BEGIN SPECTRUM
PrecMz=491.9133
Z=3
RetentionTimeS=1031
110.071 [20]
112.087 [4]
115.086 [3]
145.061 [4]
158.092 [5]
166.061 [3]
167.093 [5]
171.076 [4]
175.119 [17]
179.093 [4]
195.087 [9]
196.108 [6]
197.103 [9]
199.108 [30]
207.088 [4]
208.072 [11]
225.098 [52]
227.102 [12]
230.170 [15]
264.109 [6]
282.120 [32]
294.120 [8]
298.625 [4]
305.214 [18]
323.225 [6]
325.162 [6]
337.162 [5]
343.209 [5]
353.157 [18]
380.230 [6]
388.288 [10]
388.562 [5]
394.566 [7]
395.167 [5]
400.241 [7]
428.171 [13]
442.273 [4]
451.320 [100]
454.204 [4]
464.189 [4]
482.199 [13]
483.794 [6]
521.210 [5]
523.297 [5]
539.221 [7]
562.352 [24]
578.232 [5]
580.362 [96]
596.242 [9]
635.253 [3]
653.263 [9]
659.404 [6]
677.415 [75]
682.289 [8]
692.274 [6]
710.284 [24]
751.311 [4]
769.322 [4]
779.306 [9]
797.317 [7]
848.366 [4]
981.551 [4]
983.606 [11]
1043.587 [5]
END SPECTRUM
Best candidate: SHGAEGGGGSPEK[TMTpro]
Posterior probability: 99%
Elemental formula: C54[13C]7H97N17[15N]2O23; Mass error: +0.0 ppm; Explained intensity: 78%; Cleavages seen: 11 of 12; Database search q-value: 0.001; Taxon: Mus musculus; Observed mass: 1472.718 Da
Ion assignments: 110.07 imm(H) | 145.06 int(GS) | 167.09 int(HG-CO) | 195.09 int(HG) | 197.10 a2+ | 199.11 int(PE-CO) | 207.09 b2-H2O+ | 225.10 b2+ | 227.10 int(PE) | 264.11 b3-H2O+ | 282.12 b3+ | 298.63 b7++ | 305.21 tag ion | 325.16 a4+ | 353.16 b4+ | 395.17 int(HGAE) | 451.32 y1+ | 454.20 a5+ | 464.19 b5-H2O+ | 482.20 b5+ | 521.21 b6-H2O+ | 539.22 b6+ | 562.35 y2-H2O+ | 578.23 b7-H2O+ | 580.36 y2+ | 596.24 b7+ | 635.25 b8-H2O+ | 653.26 b8+ | 659.40 y3-H2O+ | 677.42 y3+ | 682.29 a9+ | 692.27 b9-H2O+ | 710.28 b9+ | 769.32 a10+ | 779.31 b10-H2O+ | 797.32 b10+

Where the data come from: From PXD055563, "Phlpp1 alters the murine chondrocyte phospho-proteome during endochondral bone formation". This sample is of Mus musculus origin. Recorded for this sample: material: chondrocytes; extract: total protein (unenriched); fraction: 08. Protein cleavage by trypsin. Analysis was carried out on Orbitrap Fusion Lumos.